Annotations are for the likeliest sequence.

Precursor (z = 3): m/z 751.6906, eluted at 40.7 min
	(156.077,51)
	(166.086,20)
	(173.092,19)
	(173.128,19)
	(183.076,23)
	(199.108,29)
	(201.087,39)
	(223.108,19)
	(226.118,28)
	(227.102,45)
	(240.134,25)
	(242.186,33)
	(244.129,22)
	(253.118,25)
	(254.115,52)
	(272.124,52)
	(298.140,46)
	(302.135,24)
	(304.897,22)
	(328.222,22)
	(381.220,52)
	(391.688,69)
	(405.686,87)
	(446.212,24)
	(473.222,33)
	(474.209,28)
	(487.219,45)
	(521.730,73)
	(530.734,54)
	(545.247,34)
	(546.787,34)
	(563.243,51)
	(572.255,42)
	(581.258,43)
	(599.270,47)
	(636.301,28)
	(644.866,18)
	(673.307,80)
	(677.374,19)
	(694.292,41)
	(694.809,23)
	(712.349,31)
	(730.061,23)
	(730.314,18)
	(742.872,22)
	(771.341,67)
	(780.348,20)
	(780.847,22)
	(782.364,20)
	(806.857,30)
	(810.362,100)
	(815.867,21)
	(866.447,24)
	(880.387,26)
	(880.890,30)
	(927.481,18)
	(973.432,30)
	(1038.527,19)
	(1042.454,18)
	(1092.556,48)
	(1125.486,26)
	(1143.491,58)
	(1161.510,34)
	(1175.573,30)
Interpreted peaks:
ion	m/z
y_1+	166.086
y_2+	253.118
y_10+	1092.556
y_10++	546.787
b_4+	474.209
b_5+	545.247
b_6+	673.307
b_7+	810.362
b_7++	405.686
b_8+	973.432
b_8++	487.219
b_9++	530.734
b_10+	1161.510
b_10++	581.258
b_14++	780.348
b_15++	815.867
b_16++	880.387
y_14-NH3++	782.364
b_9-H2O+	1042.454
b_9-H2O++	521.730
b_10-H2O+	1143.491
b_10-H2O++	572.255
b_14-H2O++	771.341
b_15-H2O++	806.857
a_4+	446.212
int(AT)	173.092
int(EA-H2O)	183.076
int(TP)	199.108
int(EA)	201.087
int(PQ)	226.118
int(PE)	227.102
int(IK)	242.186
int(ATA)	244.129
int(PEA)	298.140
int(EAT)	302.135
int(PEATAE)	599.270
b_14++ M+1	780.847
b_16++ M+1	880.890
Best candidate: [Gln->pyro-Glu]-QPQHAQHYSTPEATAEIKSF, 99%
PTMs: cyclisation to pyroglutamate on the N-terminus | Chemical formula: C100H145N27O33 | Precursor error: +0.1 ppm | Matched intensity: 65% | Bonds covered: 12 of 19 | From protein: Pupal cuticle protein (HERILL_LOCUS12885, A0A7R8V080)

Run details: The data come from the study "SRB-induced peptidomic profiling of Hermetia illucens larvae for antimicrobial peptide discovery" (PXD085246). This one is from Hermetia illucens. The study looks for antimicrobial peptides that black soldier fly larvae make when challenged with the sulfate-reducing bacterium Desulfovibrio vulgaris. Fifth-instar larvae injected with D. vulgaris were compared with untreated control larvae by peptidomics, and upregulated peptides were screened as antimicrobial candidates. Recorded for this sample: material: whole larvae; time: fifth-instar larvae, 24 h after challenge; treatment: untreated control; extract: 8 M urea lysate, ultrafiltration filtrate (peptides). The samples were not digested with a protease. Fragmentation: HCD; instrument: Q Exactive HF-X.